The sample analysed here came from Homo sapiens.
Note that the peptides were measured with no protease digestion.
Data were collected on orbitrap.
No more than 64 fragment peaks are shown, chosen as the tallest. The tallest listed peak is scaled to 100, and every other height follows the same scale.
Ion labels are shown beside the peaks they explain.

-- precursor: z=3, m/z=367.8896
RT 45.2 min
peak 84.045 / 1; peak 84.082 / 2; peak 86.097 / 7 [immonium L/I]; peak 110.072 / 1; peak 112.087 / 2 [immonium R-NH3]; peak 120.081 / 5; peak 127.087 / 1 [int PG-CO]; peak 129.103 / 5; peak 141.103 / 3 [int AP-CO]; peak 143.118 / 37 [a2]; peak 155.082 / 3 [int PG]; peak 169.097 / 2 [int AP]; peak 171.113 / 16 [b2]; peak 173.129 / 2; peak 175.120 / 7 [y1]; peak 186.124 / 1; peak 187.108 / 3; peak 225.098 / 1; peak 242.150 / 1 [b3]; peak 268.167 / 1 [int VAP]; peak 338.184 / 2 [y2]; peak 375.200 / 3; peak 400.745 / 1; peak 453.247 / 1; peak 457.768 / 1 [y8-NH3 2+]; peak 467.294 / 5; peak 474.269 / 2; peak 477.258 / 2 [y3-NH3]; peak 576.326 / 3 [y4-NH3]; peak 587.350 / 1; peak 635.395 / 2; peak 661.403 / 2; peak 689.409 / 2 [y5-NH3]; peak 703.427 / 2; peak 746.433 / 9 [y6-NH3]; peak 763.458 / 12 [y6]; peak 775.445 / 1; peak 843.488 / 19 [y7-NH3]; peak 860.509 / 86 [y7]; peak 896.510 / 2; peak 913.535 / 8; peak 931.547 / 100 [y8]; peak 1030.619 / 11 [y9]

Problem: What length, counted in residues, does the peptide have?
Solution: Peptide length = 10 residues.

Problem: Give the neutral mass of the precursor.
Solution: 1100.647 Da = 3 × (m/z − 1.00728).

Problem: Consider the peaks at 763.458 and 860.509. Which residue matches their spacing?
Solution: Gap of 97.051 observed, consistent with residue mass 97.053 for proline (P).

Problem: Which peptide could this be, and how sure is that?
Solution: AVAPGLVRYR - 99%

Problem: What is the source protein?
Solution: TERF1-interacting nuclear factor 2 (TINF2, Q9BSI4), residues 43 to 52.

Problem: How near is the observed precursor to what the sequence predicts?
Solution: Theory gives m/z 367.8891; the error is then +1.4 ppm.